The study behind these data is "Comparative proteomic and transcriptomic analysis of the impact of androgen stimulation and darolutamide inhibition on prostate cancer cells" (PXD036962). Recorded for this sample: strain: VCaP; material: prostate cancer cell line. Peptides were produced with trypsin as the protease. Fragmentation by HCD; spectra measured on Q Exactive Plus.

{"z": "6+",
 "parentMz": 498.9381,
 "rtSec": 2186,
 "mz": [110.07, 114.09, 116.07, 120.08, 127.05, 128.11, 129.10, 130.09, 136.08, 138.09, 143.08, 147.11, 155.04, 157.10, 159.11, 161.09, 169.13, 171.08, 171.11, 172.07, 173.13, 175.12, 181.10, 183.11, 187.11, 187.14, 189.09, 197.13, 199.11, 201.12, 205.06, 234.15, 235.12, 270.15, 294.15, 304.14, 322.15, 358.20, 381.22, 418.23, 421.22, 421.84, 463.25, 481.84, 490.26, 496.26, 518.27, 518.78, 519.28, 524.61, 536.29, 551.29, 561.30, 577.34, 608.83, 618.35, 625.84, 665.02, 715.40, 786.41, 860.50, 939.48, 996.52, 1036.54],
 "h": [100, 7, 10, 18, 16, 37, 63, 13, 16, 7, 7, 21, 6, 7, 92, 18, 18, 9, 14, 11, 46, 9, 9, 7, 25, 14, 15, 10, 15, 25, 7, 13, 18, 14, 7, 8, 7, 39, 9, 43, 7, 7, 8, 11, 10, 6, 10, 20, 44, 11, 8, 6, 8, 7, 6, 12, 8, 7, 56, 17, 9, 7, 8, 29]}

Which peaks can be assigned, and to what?
- 147.11: y1
- 234.15: y2
- 161.09: y3^2+
- 418.23: y4
- 519.28: y5
- 618.35: y6
- 715.40: y7
- 358.20: y7^2+
- 939.48: y9
- 1036.54: y10
- 518.78: y10^2+
- 625.84: y12^2+
- 463.25: y13^3+
- 786.41: y15^2+
- 524.61: y15^3+
- 996.52: y19^2+
- 201.12: b2
- 129.10: y1-18
- 130.09: y1-17
- 183.11: b2-18
- 270.15: b3-18
- 173.13: a2
- 157.10: internal-VG
- 159.11: internal-SV-28
- 169.13: internal-VP-28
- 171.08: internal-TS-18
- 171.11: internal-PT-28
- 172.07: internal-GN
- 181.10: internal-PT-18
- 187.11: internal-SV
- 189.09: internal-TS
- 197.13: internal-VP
- 199.11: internal-PT
- 235.12: internal-PH
- 304.14: internal-PHS-18
- 322.15: internal-PHS
- 421.22: internal-PHSV
- 518.27: internal-PHSVP
- 110.07: immonium H

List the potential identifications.
VTSVGNPTIKPHSVPSHTLPSHPVTPSSK (0.99)

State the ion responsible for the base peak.
m/z 110.07 is immonium H: the immonium ion of histidine.

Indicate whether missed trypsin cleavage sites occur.
Zero missed sites.

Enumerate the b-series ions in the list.
b2.

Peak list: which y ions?
y1, y2, y3, y4, y5, y6, y7, y9, y10, y12, y13, y15 and y19.